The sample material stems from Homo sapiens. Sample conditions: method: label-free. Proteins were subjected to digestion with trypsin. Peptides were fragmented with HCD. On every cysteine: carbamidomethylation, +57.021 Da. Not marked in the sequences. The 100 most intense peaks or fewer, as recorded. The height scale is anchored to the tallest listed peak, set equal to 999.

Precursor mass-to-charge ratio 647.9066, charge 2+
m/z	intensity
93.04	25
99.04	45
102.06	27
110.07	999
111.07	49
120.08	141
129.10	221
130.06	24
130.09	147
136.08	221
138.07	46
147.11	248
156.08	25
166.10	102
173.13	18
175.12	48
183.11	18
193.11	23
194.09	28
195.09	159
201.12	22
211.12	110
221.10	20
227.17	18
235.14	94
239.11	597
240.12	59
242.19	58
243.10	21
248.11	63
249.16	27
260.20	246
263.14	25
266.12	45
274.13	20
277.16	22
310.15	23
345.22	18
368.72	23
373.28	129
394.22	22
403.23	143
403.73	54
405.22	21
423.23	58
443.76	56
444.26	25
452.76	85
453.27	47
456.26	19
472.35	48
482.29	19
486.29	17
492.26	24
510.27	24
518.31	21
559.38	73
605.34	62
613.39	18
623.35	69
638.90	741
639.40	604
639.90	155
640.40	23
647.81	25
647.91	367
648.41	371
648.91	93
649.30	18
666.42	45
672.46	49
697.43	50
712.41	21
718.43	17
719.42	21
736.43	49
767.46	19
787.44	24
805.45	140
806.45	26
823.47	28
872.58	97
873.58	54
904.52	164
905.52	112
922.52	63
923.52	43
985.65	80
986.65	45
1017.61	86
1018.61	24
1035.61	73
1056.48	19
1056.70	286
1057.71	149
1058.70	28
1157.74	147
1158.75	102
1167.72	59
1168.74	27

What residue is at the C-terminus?
Lysine [K].

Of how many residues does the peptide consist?
Length: 12 residues.

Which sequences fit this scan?
HTALSLISVILK - 0.99

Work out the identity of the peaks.
110.07 H immonium, 111.07 H immonium isotope, 129.10 y1-H2O+, 130.09 y1-NH3+, 147.11 y1+, 173.13 internal LS-CO, 183.11 internal LS-H2O, 201.12 internal LS, 211.12 a2+, 221.10 b2-H2O+, 227.17 internal LI, 239.11 b2+, 240.12 b2+ isotope, 242.19 y2-H2O+, 260.20 y2+, 310.15 b3+, 368.72 b7++, 373.28 y3+, 403.23 b8-H2O++, 403.73 b8-H2O++ isotope, 405.22 b4-H2O+, 423.23 b4+, 452.76 b9-H2O++, 453.27 b9-H2O++ isotope, 472.35 y4+, 492.26 b5-H2O+, 510.27 b5+, 518.31 b10++, 559.38 y5+, 605.34 b6-H2O+, 623.35 b6+, 638.90 precursor-H2O++, 639.40 precursor-H2O++ isotope, 639.90 precursor-H2O++ 2nd isotope, 640.40 precursor-H2O++ 3rd isotope, 647.91 precursor++, 648.41 precursor++ isotope, 648.91 precursor++ 2nd isotope, 672.46 y6+, 718.43 b7-H2O+, 736.43 b7+, 805.45 b8-H2O+, 806.45 b8-H2O+ isotope, 823.47 b8+, 872.58 y8+, 904.52 b9-H2O+, 905.52 b9-H2O+ isotope, 922.52 b9+, 985.65 y9+, 986.65 y9+ isotope, 1017.61 b10-H2O+, 1018.61 b10-H2O+ isotope, 1035.61 b10+, 1056.70 y10+, 1057.71 y10+ isotope, 1157.74 y11+, 1158.75 y11+ isotope

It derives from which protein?
Nucleolar pre-ribosomal-associated protein 1 (URB1, O60287), residues 453 to 464.

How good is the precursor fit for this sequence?
The calculated value is m/z 647.9083, and the resulting error is -2.6 ppm.

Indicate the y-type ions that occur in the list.
y1, y2, y3, y4, y5, y6, y8, y9, y10 and y11.